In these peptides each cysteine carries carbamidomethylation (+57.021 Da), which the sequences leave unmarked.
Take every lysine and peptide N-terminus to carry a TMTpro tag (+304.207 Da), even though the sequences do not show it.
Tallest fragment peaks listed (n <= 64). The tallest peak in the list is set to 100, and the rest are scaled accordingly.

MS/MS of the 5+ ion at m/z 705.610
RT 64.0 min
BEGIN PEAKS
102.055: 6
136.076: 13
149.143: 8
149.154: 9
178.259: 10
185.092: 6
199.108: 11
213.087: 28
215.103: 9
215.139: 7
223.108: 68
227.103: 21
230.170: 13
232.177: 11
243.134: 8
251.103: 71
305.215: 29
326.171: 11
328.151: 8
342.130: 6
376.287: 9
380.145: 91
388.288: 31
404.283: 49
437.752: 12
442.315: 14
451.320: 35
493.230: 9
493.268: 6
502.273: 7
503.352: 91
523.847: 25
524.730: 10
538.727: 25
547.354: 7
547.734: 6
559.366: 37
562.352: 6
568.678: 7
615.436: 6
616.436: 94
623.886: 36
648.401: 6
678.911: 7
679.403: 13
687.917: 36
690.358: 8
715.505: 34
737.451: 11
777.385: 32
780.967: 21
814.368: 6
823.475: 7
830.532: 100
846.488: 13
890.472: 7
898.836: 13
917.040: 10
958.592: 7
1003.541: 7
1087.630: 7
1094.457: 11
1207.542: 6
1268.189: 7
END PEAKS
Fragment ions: 451.320 y1 +K | 442.315 y2++ +K | 523.847 y3++ +Y | 559.366 y4++ +A | 623.886 y5++ +E | 687.917 y6++ +Q | 737.451 y7++ +V | 780.967 y8++ +S | 846.488 y9++ +M | 823.475 y13+++ | 898.836 y15+++ +PE | 404.283 b1 +V | 503.352 b2 +V | 616.436 b3 +I | 715.505 b4 +V | 830.532 b5 +D | 917.040 b11++ | 678.911 y6-H2O++ | 679.403 y6-NH3++ | 376.287 a1 | 185.092 internal DP-CO | 199.108 internal PE-CO | 213.087 internal DP | 215.103 internal VD | 227.103 internal PE | 328.151 internal PET | 342.130 internal DPE | 547.354 internal NK | 562.352 internal KE | 648.401 internal TNK | 1003.541 internal PETNKE | 102.055 immonium E | 136.076 immonium Y | 305.215 intact tag
Assignment: VVIVDPETNKEMSVQEAYKK 99%
Modifications: only the fixed ones
Chemical formula: C133[13C]28H267N29[15N]8O46S
Monoisotopic mass: 3523.0114 Da
Bond coverage: 15 of 19
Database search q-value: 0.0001
Source protein: Desmoplakin (Dsp, E9Q557)
Precursor neutral mass: 3523.014 Da
Residues the ladder does not order: P6-E7, T8-E11

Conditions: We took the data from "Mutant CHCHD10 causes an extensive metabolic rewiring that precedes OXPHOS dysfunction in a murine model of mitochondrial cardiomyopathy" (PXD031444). Sample species: Mus musculus. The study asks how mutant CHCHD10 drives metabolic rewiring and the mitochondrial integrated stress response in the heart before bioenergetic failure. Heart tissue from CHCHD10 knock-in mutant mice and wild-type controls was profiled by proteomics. Protease for the digest: trypsin. Fragmentation was carried out by HCD, with Orbitrap Fusion Lumos as the instrument.